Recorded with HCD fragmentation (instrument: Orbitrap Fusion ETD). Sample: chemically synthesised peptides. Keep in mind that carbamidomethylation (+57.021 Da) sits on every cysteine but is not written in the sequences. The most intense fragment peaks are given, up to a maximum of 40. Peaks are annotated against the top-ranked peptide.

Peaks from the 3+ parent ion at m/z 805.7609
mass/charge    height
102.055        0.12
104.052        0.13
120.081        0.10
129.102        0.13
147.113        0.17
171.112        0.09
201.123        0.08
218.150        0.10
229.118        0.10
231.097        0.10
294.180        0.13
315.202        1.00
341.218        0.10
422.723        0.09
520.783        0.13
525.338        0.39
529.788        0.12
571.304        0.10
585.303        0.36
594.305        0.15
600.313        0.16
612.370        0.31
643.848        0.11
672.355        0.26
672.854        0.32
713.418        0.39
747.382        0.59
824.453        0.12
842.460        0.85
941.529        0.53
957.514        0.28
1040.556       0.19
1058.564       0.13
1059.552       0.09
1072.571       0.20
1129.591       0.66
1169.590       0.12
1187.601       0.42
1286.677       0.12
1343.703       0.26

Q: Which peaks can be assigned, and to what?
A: 102.055 imm(E) | 104.052 imm(M) | 120.081 imm(F) | 129.102 y1-H2O+ | 147.113 y1+ | 201.123 y2-NH3+ | 218.150 y2+ | 229.118 EV internal | 231.097 TE internal | 315.202 y3+ | 422.723 b7++ | 520.783 b9-H2O++ | 525.338 y5+ | 529.788 b9++ | 585.303 b10-H2O++ | 594.305 b10++ | 600.313 b5+ | 612.370 y6+ | 643.848 b11++ | 672.355 b12++ | 672.854 b12++ isotope | 713.418 y7+ | 747.382 b6+ | 824.453 y8-H2O+ | 842.460 y8+ | 941.529 y9+ | 957.514 b8+ | 1040.556 b9-H2O+ | 1058.564 b9+ | 1059.552 b9+ isotope | 1072.571 y10+ | 1129.591 y11+ | 1169.590 b10-H2O+ | 1187.601 b10+ | 1286.677 b11+ | 1343.703 b12+

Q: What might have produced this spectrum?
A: IVSHYFPLTEVGMVETSPLPAK
Confidence: confident
Not ruled out: nothing close

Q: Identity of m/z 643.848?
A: mz=643.848; ion=b11++; description=the first 11 residues (IVSHYFPLTEV), charge 2+